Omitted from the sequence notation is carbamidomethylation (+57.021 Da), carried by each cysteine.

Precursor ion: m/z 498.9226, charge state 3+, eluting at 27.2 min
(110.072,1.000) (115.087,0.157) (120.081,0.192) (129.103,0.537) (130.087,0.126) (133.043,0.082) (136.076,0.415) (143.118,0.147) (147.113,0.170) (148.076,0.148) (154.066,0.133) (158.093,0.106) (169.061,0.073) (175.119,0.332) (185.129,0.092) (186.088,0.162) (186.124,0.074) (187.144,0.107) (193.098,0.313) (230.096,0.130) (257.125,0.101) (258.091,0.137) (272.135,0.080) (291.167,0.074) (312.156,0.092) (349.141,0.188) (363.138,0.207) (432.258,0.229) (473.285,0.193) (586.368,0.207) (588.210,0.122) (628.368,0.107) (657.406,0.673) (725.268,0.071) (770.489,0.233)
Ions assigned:
175.119: y1
473.285: y4
586.368: y5
657.406: y6
770.489: y7
258.091: b2
588.210: b5
725.268: b6
363.138: b6^2+
158.093: y1-NH3
272.135: y2-NH3
230.096: a2
185.129: int(LA)
110.072: immonium H
133.043: immonium C(cam)
Proposed peptide: PCSENHLALALNR (confidence 0.99)
Molecular formula: C62H103N21O20S; Matched intensity: 51%; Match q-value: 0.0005; Protein match: Albumin (ALB, P35747); Organism: Equus caballus; Specificity: one end was not made by the enzyme; Order taken from the database: P1-C2, S3-N5, A10-N12

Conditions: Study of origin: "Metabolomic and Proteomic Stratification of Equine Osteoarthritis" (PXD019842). The sample originates from Equus caballus. Conditions of this sample: material: synovial fluid; extract: native (no depletion). The peptides come from proteins digested with trypsin. Instrument = Q Exactive.